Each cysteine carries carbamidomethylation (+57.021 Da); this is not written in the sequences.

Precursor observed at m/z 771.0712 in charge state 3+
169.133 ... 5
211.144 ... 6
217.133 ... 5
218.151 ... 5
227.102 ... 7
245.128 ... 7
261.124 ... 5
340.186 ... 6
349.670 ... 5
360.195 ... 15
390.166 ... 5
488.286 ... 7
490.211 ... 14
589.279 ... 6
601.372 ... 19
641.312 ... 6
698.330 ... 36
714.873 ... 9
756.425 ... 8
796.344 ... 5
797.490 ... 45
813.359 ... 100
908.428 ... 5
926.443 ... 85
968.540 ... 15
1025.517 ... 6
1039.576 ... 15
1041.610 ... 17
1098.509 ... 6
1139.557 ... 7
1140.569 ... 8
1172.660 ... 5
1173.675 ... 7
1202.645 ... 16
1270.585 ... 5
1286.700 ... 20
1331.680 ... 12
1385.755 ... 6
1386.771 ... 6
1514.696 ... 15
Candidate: KPYVLPVPFMNVLN[Deamidated]GGSHAGGR
Est. probability: 0.99
PTMs: deamidation on N14
Intensity explained: 79%
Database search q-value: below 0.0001
From protein: Enolase (SMACR_00379, A0A8S8ZQ61)
Location: 142-163
Organism: Sordaria macrospora
Neutral mass: 2310.192 Da
Labelled peaks: 211.14 internal LP | 217.13 internal PF-CO | 245.13 internal PF | 261.12 internal PY | 349.67 y8^2 | 360.20 y4 | 488.29 b4 | 490.21 internal PFMN | 589.28 internal PFMNV | 601.37 b5 | 641.31 y7 | 698.33 y8 | 796.34 y9-NH3 | 797.49 b7 | 813.36 y9 | 908.43 y10-H2O | 926.44 y10 | 1025.52 y11 | 1041.61 b9 | 1139.56 y12 | 1140.57 y12 iso1 | 1172.66 b10 | 1270.59 y13 | 1286.70 b11 | 1385.76 b12 | 1514.70 y15

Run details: Organism(s): Sordaria macrospora. Digestion enzyme: trypsin.